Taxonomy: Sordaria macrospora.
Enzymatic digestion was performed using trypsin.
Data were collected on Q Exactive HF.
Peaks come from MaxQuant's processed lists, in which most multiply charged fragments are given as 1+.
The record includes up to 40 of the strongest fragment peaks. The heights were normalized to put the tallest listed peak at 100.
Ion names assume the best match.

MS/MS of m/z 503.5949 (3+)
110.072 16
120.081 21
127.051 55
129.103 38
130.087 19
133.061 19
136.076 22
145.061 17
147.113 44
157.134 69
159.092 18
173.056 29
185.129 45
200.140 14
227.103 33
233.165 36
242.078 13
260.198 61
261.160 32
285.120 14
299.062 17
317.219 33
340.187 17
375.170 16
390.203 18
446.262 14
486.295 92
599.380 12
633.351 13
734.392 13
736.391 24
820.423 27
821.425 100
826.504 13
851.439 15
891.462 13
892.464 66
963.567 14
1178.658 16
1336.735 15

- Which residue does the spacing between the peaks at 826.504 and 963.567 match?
  Gap 137.063: histidine (H), residue mass 137.059.

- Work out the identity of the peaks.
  {"147.113": "y1 +K", "260.198": "y2 +I", "486.295": "y4 +PE", "599.380": "y5 +L", "826.504": "y7 +NL", "963.567": "y8 +H", "1178.658": "y10 +TN", "1336.735": "y12 +SA", "173.056": "b2 +GD", "129.103": "y1-H2O", "130.087": "y1-NH3", "242.078": "b3-H2O", "145.061": "a2", "340.187": "LPE internal", "110.072": "imm H"}

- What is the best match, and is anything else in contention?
  GDSATNHNLLPEIK [0.99]

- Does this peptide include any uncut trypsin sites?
  Count: 0.